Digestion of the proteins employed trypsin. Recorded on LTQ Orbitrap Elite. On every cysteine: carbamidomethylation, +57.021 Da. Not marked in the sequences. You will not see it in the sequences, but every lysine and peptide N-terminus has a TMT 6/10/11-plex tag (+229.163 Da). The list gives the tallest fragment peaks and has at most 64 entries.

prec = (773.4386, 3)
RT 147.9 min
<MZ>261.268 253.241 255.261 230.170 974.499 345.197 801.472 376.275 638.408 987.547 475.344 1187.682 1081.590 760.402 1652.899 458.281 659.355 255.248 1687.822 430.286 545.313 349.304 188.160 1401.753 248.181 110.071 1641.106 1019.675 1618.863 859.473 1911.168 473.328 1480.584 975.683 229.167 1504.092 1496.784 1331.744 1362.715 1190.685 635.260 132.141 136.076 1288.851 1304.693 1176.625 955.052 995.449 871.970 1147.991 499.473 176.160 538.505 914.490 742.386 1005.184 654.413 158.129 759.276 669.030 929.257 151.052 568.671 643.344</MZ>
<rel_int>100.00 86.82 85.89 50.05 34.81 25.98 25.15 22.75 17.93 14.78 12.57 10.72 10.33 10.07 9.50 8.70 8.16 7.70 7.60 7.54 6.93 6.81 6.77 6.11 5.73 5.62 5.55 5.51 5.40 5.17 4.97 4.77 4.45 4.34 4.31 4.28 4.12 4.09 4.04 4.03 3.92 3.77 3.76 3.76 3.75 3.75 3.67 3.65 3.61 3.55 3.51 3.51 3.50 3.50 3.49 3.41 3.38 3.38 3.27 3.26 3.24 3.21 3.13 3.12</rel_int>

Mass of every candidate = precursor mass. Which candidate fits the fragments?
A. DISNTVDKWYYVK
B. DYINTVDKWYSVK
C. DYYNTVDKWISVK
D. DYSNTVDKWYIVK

Option: A; peptide: DISNTVDKWYYVK.

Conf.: 0.99
Identified fragments:
376.275	y1
475.344	y2
638.408	y3
801.472	y4
987.547	y5
345.197	b1
458.281	b2
545.313	b3
659.355	b4
760.402	b5
859.473	b6
974.499	b7
1331.744	b8
742.386	b5-H2O
430.286	a2
136.076	immonium Y
230.170	tag ion